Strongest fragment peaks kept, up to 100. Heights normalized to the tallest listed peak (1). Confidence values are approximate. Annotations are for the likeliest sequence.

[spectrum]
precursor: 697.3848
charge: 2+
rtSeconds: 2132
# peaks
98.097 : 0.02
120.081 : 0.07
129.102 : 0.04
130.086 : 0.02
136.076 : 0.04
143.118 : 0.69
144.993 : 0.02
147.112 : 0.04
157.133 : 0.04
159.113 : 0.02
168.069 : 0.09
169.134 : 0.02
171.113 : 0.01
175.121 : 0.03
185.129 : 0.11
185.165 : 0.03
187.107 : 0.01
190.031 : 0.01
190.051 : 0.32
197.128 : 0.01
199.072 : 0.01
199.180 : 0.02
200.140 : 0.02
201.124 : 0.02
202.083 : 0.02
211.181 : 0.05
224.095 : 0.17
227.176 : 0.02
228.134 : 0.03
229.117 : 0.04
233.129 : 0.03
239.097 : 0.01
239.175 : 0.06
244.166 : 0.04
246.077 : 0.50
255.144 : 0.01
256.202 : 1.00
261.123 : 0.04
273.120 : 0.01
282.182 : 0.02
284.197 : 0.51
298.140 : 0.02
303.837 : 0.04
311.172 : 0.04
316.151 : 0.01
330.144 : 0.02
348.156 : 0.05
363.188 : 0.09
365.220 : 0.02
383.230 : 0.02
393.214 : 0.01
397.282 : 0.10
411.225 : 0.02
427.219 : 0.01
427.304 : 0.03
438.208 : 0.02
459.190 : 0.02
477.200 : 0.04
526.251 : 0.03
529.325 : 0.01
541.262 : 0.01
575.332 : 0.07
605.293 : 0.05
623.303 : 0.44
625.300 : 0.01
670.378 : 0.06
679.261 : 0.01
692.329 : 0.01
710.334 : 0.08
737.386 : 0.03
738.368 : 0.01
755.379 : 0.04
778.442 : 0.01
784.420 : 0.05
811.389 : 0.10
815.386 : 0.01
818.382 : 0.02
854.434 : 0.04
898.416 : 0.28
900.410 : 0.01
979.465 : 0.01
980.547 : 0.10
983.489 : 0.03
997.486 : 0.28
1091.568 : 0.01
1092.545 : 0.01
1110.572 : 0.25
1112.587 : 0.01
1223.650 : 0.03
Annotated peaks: 129.10 = y1-H2O, 130.09 = y1-NH3, 136.08 = Imm-Y, 143.12 = a1, 147.11 = y1, 159.11 = internal VS-CO, 171.11 = b1, 187.11 = internal VS, 199.18 = internal LI-CO, 227.18 = internal LI, 233.13 = internal PY-CO, 256.20 = a2, 261.12 = internal PY, 284.20 = b2, 330.14 = internal SPY-H2O, 348.16 = internal SPY, 363.19 = y3, 397.28 = b3, 477.20 = internal PYSE, 526.25 = y4, 605.29 = y5-H2O, 623.30 = y5, 692.33 = y6-H2O, 710.33 = y6, 811.39 = y7, 898.42 = y8, 979.47 = y9-H2O, 997.49 = y9, 1092.55 = y10-H2O, 1110.57 = y10, 1223.65 = y11
Proposed sequence: [+57.0215]-LLIVSTSPYSEK, 85%
Chemical formula: C63H104N14O21
Precursor mass error: +3.6 ppm
Protein match: RuvB-like 2 (Ruvbl2, Q9WTM5)

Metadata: The sample originates from Mus musculus. Conditions of this sample: strain: C57BL/6; material: knee joint cartilage; health: osteoarthritis (anterior cruciate ligament transection). The protein sample was treated with trypsin for digestion. For these measurements the instrument was Q Exactive HF.